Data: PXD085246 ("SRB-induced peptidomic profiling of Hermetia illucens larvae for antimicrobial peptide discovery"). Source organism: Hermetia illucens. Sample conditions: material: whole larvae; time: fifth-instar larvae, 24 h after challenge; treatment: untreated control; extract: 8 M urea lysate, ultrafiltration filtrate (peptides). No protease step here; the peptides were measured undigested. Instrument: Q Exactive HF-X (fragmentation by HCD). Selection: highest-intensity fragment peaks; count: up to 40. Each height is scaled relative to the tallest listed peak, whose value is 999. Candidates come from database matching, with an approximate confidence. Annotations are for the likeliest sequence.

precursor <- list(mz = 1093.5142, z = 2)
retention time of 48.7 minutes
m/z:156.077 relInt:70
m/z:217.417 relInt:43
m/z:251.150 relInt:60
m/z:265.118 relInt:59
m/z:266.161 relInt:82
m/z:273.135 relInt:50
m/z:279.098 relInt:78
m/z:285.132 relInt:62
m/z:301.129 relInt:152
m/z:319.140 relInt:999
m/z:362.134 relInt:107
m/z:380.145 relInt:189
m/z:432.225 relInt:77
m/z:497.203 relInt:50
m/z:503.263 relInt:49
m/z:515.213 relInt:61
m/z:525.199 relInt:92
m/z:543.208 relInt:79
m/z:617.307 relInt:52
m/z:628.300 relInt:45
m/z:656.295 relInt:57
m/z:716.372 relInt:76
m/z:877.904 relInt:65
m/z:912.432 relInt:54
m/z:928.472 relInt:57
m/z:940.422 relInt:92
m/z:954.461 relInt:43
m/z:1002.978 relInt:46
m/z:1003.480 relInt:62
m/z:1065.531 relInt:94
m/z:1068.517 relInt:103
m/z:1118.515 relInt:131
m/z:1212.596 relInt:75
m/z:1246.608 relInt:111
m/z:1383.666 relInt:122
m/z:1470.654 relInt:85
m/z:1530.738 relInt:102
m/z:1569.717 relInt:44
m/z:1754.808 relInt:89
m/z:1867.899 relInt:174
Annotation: {"319.140": "y2", "432.225": "y3", "503.263": "y4", "617.307": "y5", "716.372": "y6", "1118.515": "y10", "1246.608": "y11", "1383.666": "y12", "1530.738": "y13", "954.461": "y16++", "279.098": "b2", "380.145": "b3", "543.208": "b4", "656.295": "b5", "940.422": "b7", "1068.517": "b8", "1470.654": "b12", "1569.717": "b13", "1754.808": "b15", "877.904": "b15++", "1867.899": "b16", "1002.978": "b17++", "301.129": "y2-H2O", "1003.480": "y17-NH3++", "362.134": "b3-H2O", "525.199": "b4-H2O", "515.213": "a4", "628.300": "a5", "912.432": "a7", "251.150": "internal-IH", "265.118": "internal-TY", "266.161": "internal-HK", "285.132": "internal-FH"}
Best match: YDTYIFHKSEADVNAIHY - 0.99
Modifications: none | Calculated monoisotopic mass: 2185.0116 Da | Share of listed intensity explained: 89% | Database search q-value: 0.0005 | Source protein: Uncharacterized protein (HERILL_LOCUS7955, A0A7R8UQI8) | Location: 694-711 | Organism: Hermetia illucens | Order taken from the database: Y1-D2, S9-D12